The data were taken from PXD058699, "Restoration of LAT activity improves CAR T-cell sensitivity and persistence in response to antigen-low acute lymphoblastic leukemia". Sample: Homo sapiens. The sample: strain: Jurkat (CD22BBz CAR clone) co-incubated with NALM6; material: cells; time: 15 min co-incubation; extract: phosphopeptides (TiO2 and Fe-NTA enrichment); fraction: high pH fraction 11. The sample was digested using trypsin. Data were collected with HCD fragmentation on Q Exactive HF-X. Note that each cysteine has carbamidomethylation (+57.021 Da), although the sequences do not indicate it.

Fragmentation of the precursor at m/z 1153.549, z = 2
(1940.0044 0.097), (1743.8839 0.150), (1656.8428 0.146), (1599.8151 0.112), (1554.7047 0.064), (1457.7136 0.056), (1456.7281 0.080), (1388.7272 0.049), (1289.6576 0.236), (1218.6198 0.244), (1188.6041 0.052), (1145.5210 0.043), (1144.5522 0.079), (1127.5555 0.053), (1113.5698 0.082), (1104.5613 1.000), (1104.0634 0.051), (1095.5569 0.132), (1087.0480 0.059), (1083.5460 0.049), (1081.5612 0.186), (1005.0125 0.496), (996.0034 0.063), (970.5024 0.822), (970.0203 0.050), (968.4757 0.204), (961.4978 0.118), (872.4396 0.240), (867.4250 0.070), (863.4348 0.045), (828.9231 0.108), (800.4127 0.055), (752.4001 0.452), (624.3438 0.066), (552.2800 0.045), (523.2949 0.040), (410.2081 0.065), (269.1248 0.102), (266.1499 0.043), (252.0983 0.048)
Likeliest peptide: AQS[Phospho]PVSGPNVAHLTDGATLNDR[Label:13C(6)]
Estimated probability: 0.99
Modifications: phosphorylation on S3 and a heavy SILAC label on R22; Molecular formula: C86[13C]6H151N30O37P; Calculated mass: 2305.0795 Da; Matched intensity: 88%; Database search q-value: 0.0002; From protein: Intermembrane lipid transfer protein VPS13D (VPS13D, Q5THJ4); Protein positions: 1040-1061
Ion assignments:
| m/z | ion |
|---|---|
| 1104.5613 | p-H3PO4^2 |
| 970.5024 | y19^2 |
| 1005.0125 | y20-H3PO4^2 |
| 752.4001 | y7 |
| 1218.6198 | y11 |
| 872.4396 | y17^2 |
| 1289.6576 | y12 |
| 968.4757 | y9 |
| 1081.5612 | y10 |
| 1743.8839 | y17 |
| 1656.8428 | y16 |
| 961.4978 | y19-H2O^2 |
| 1599.8151 | y15 |
| 828.9231 | y16^2 |
| 269.1248 | b3-H3PO4 |
| 1940.0044 | y19 |
| 1456.7281 | b15-H3PO4 |
| 1144.5522 | p-H2O^2 |
| 867.4250 | y8 |
| 624.3438 | y5 |
| 410.2081 | y3 |
| 1554.7047 | b15 |
| 800.4127 | y15^2 |
| 1127.5555 | b12-H3PO4 |
| 1388.7272 | y13 |
| 552.2800 | b6-H3PO4 |
| 863.4348 | y17-H2O^2 |
| 523.2949 | y4 |